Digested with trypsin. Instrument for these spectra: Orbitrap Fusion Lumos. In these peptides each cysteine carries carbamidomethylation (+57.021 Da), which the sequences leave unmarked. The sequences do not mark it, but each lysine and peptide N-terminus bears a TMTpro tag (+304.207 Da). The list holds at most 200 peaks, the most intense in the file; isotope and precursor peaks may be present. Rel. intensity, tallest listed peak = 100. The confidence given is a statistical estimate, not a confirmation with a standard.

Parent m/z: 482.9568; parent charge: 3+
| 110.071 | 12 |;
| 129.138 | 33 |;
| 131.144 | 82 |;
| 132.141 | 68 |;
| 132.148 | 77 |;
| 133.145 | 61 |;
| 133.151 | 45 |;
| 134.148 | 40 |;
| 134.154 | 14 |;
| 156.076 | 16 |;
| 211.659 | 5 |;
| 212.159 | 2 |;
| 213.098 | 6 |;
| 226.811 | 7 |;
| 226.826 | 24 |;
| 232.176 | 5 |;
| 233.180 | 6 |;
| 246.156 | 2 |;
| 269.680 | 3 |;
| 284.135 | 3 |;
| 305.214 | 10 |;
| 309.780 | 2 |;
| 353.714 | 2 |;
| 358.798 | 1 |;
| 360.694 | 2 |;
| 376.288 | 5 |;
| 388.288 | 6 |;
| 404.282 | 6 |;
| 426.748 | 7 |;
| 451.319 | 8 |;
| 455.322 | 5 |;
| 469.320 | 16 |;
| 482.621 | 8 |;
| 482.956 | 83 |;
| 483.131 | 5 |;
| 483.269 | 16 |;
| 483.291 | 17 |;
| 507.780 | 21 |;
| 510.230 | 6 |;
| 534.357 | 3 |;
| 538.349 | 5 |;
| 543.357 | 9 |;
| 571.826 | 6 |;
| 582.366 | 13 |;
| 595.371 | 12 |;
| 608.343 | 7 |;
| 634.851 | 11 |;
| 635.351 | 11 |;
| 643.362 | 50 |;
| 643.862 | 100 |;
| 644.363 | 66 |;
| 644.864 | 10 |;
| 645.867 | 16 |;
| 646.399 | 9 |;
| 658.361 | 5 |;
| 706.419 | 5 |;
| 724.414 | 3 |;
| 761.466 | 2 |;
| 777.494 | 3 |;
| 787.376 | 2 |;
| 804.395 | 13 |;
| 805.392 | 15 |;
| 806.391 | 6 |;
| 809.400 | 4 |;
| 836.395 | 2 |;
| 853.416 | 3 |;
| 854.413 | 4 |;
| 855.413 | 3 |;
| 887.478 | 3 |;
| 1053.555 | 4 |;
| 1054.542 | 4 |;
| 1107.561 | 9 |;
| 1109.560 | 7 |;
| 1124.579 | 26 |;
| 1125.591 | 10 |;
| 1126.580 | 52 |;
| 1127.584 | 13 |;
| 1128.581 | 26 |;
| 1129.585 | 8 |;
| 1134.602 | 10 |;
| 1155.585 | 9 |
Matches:
- VRYEGSK	very likely, 90%
Calculated mass: 1445.8488 Da; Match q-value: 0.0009; Measured neutral mass: 1445.849 Da; Residues the ladder does not order: none
Ions assigned: 129.138 reporter ion; 131.144 reporter ion; 132.141 reporter ion; 132.148 reporter ion; 133.145 reporter ion; 133.151 reporter ion; 134.148 reporter ion; 134.154 reporter ion; 269.680 y2++; 305.214 whole tag; 353.714 b3-NH3++; 376.288 a1; 404.282 b1; 426.748 b4++; 451.319 y1; 482.956 precursor+++; 483.291 precursor+++ M+1; 538.349 y2; 543.357 b2-NH3; 595.371 y3; 706.419 b3-NH3; 724.414 y4; 887.478 y5